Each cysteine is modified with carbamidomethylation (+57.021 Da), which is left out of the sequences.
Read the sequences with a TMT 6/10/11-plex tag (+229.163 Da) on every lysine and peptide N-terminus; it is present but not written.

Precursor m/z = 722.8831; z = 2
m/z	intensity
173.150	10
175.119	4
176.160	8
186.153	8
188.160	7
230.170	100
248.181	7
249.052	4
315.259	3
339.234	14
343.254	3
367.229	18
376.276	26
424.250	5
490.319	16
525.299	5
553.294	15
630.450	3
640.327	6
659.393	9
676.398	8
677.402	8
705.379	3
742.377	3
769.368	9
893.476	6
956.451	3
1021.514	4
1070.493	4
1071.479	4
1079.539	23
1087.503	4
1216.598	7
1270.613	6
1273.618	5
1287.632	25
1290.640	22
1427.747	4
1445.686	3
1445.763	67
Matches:
- HGESEWNK, probability 0.99
Modified residues: only the fixed ones
Formula: C58[13C]8H99N15[15N]2O19
Precursor error: +0.3 ppm
Explained intensity: 46%
Bond coverage: 7 of 7
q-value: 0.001
Stretches of unproven order: none
Peak annotations: 230.170: whole tag; 339.234: a1; 367.229: b1; 376.276: y1; 424.250: b2; 490.319: y2; 525.299: a3; 553.294: b3; 640.327: b4; 676.398: y3; 769.368: b5; 1021.514: y6

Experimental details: Experimental condition: organism: Eulimnogammarus cyaneus; material: whole body; mixed conditions: heat shock (24.6 °C, 24 h), control 6 °C before and after exposition, pooled reference. Cleavage enzyme: trypsin. The measurements were made on Q Exactive. Peaks come from MaxQuant's processed lists, in which most multiply charged fragments are given as 1+.